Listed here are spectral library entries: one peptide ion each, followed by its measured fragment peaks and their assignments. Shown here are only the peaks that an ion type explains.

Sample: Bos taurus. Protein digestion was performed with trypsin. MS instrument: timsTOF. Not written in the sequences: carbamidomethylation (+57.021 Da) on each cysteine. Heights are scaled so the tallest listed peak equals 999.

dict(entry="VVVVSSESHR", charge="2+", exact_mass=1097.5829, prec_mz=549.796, mz_values=[298.21,385.25,399.21,450.73,615.28,684.30,702.32,801.38,883.43,900.45], intensity_values=[46,58,179,105,243,137,971,701,182,999], ann=["b3","VVVS internal","y3","y8++","y5","y6-H2O","y6","y7","y8-NH3","y8"])
ID confidence: firm